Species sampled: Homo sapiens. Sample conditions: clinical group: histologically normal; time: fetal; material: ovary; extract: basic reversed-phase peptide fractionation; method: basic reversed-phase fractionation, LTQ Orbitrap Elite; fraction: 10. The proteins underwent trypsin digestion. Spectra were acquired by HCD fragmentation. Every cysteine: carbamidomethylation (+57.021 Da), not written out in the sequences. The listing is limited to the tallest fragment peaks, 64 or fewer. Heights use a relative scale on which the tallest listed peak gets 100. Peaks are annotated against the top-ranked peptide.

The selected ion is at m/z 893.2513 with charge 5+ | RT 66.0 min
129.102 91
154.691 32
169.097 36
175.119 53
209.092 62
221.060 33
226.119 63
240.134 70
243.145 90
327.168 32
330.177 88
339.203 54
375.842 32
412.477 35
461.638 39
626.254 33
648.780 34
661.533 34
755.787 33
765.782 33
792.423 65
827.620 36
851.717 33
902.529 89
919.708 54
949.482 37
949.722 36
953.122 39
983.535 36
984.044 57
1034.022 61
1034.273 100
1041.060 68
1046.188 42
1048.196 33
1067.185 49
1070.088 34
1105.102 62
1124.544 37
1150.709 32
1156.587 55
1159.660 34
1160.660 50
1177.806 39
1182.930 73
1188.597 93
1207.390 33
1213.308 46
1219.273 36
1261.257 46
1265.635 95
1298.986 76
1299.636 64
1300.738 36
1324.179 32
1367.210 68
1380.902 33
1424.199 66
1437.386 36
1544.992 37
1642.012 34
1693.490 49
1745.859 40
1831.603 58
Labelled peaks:
- y1 +R, 175.119
- y17++, 983.535
- y18++ +D, 1041.060
- y19++ +K, 1105.102
- y25++, 1424.199
- y31+++, 1188.597
- b2 +NK, 243.145
- b3 +S, 330.177
- b11, 1124.544
- b2-NH3, 226.119
- internal PAA, 240.134
- internal SPAA, 327.168
- internal PAAV, 339.203
- y17++ M+1, 984.044
Top hit: NKSPAAVTEPETNKFDSTGYDKDLVEALERDIISQNPNVR with an M+1 precursor (60%) or another sequence or form (40%)
Observed mass: 4461.220 Da (M+1 peak)